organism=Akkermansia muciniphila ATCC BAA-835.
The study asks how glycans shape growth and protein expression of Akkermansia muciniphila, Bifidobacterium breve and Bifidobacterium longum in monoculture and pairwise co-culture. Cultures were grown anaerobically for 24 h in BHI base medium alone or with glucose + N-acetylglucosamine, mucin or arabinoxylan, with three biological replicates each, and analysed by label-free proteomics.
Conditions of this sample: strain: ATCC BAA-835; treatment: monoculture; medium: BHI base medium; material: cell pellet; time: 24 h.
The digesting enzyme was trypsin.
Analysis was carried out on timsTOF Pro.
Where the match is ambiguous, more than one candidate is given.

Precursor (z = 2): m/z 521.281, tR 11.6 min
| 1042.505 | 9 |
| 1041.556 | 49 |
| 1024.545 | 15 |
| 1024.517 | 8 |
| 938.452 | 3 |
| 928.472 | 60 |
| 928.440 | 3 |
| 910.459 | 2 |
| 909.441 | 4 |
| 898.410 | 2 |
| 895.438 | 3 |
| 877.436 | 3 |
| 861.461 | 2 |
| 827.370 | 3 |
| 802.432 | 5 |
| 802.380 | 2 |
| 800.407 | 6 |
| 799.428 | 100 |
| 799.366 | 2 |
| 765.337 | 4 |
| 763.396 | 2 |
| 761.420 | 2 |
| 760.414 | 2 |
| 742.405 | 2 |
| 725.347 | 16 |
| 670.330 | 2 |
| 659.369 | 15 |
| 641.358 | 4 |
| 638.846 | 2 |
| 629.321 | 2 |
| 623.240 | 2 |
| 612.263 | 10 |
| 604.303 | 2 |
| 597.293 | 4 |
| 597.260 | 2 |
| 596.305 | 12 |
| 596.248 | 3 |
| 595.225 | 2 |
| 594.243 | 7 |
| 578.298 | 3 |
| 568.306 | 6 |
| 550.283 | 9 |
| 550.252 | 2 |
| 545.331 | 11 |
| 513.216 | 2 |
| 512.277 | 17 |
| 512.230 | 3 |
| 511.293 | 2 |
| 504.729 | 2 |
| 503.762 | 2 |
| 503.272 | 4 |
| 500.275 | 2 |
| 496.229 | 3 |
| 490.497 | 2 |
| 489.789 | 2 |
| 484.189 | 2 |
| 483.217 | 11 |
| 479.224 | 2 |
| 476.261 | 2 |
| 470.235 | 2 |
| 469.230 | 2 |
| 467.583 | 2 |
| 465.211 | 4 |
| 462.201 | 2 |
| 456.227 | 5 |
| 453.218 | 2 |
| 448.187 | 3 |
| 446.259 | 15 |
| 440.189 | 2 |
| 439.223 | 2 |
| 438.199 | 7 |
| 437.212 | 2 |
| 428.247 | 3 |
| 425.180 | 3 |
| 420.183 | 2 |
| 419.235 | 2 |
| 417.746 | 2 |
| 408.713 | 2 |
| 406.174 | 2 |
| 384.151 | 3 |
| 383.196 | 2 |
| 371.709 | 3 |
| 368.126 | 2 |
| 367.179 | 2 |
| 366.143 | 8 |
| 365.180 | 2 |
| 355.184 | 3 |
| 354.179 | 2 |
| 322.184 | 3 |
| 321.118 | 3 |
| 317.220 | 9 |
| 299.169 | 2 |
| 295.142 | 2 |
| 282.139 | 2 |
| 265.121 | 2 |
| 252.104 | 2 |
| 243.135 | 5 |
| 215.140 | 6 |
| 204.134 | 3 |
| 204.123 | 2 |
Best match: LEGT[-18.0106]NVEIGK [85%]
Modified residues: dehydration on T4; Formula: C45H76N12O16; Intensity explained: 61%; From protein: Succinate--CoA ligase [ADP-forming] subunit beta (sucC, B2UMH5); Residues: 356-365; Species: Akkermansia muciniphila; Measured neutral mass: 1040.547 Da
What each peak is: 204.134: y2, 215.140: a2, 243.135: b2, 282.139: b3-H2O, 317.220: y3, 354.179: internal-GT[-18.0106]NV, 365.180: b4-H2O, 371.709: y7++, 383.196: b4, 384.151: internal-EGT[-18.0106]N, 428.247: y4-H2O, 446.259: y4, 456.227: y9-NH3++, 479.224: b5-H2O, 512.277: parent-H2O++, 545.331: y5, 568.306: a6, 578.298: b6-H2O, 596.305: b6, 641.358: y6-H2O, 659.369: y6, 725.347: b7, 742.405: y7, 799.428: y8, 877.436: b9-H2O, 895.438: b9, 910.459: y9-H2O, 928.472: y9, 1041.556: parent